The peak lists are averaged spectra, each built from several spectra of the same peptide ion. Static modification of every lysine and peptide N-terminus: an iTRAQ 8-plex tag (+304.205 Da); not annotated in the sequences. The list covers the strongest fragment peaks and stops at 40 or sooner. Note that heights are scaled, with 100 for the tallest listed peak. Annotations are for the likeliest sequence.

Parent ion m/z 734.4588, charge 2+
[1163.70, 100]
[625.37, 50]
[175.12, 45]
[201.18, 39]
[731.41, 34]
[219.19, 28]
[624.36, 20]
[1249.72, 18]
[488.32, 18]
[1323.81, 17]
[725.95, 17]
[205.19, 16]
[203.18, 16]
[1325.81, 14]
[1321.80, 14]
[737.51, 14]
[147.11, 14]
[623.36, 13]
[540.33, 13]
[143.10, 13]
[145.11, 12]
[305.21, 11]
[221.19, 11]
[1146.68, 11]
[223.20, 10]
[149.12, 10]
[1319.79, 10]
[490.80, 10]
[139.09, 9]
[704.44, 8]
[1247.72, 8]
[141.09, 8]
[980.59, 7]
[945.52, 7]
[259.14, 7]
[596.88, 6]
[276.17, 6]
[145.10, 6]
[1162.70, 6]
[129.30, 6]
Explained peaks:
mz,ion
175.12,y1
276.17,y2
488.32,y4
731.41,y7
737.51,b1
980.59,b4
490.80,b4(2+)
540.33,b5(2+)
596.88,b6(2+)
259.14,y2-17
725.95,precursor-17(2+)
305.21,intact tag
Shortlist:
1. KGGEVLTR (prob. 0.99)
Modified residues: only the fixed ones
Calculated monoisotopic mass: 1466.9030 Da
Explained intensity: 28%
Cleavages seen: 5 of 7

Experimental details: The biological material was derived from Escherichia coli. Fragmented by HCD.